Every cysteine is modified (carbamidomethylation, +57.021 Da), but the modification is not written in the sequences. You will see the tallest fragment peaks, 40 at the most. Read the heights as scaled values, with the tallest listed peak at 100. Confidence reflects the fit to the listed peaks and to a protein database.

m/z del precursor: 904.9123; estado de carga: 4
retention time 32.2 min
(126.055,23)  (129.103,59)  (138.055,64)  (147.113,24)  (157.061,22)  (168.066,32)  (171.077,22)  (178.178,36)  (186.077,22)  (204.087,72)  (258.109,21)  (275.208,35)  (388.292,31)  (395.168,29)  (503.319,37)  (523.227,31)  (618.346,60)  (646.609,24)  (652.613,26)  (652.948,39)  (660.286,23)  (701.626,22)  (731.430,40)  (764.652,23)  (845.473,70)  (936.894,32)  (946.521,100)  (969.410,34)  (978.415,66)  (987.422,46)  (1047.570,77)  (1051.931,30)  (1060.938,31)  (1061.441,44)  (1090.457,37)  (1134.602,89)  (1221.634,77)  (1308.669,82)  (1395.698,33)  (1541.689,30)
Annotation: 147.113 (y1 +K), 275.208 (y2 +K), 388.292 (y3 +L), 503.319 (y4 +D), 618.346 (y5 +D), 731.430 (y6 +I), 845.473 (y7 +N), 946.521 (y8 +T), 1047.570 (y9 +T), 1134.602 (y10 +S), 1221.634 (y11 +S), 1308.669 (y12 +S), 1395.698 (y13 +S), 258.109 (b2 +EQ), 395.168 (b3 +H), 523.227 (b4 +Q), 660.286 (b5 +H), 1090.457 (b9), 936.894 (b17++), 987.422 (b18++ +T), 1060.938 (b19++ +M[Oxidation]), 129.103 (y1-H2O), 978.415 (b18-H2O++), 1051.931 (b19-H2O++), 1061.441 (b19++ iso1)
Top hit: EQHQHSDLDSNQTHSAGTM[Oxidation]TSSSSTTNIDDLKK, almost certain, 99%
Formula: C143H230N46O62S; Precursor mass error: +6.1 ppm; Explained intensity: 71%; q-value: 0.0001; Organism: Mus musculus; Observed mass: 3615.620 Da; Stretches of unproven order: E1-Q2, S6-D9, S10-G17

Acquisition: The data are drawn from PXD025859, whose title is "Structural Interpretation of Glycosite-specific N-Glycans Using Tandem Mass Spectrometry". The study develops StrucGP, an algorithm for interpreting site-specific N-glycan structures on intact glycopeptides from tandem mass spectra. Intact glycopeptides from mouse brain, Drosophila cells and a mixture of four standard glycoproteins were analysed, using different combinations of desalting and enrichment columns and exoglycosidase digestions (sialidase, fucosidase, hexosaminidase, galactosidase) to validate the structure assignments. Sample details: organism: Mus musculus; material: brain; treatment: hexosaminidase. The peptides come from proteins digested with trypsin. Peptides were fragmented with HCD and the spectra were recorded on Orbitrap Fusion Lumos.